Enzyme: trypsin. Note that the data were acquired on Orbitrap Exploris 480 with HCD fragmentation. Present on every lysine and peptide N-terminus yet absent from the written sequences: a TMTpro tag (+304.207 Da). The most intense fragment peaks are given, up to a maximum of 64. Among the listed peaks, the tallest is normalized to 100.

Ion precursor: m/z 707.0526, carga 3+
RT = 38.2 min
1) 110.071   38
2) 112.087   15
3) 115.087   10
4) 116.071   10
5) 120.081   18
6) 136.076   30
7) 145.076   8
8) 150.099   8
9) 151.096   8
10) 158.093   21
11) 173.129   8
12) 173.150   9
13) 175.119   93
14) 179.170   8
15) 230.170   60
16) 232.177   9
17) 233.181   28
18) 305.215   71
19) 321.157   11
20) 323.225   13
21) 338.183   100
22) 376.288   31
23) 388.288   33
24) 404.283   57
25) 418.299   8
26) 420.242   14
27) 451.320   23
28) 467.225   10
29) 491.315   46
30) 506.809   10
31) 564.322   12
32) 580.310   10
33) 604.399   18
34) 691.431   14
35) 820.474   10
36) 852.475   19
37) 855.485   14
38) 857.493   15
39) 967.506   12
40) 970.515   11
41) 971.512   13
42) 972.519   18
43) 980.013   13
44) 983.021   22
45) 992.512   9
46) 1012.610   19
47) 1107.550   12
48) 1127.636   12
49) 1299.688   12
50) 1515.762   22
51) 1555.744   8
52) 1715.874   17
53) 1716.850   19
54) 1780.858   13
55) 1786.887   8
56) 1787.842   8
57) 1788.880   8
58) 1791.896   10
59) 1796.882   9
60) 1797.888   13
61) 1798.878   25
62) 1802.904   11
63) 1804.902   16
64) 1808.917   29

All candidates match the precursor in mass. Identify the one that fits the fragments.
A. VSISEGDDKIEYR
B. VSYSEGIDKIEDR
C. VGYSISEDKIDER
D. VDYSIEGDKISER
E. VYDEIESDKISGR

(A)

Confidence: 0.99
Labelled peaks: imm R-NH3 112.09, imm Y 136.08, y1-NH3 158.09, y1 175.12, whole tag 305.22, y2-NH3 321.16, y2 338.18, a1 376.29, b1 404.28, y3 467.23, b2 491.32, y5^2 506.81, y6^2 564.32, y4 580.31, b3 604.40, b4 691.43, b5 820.47, y5 1012.61, b8 1107.55, y6 1127.64, y8 1299.69, y10 1515.76, y12 1715.87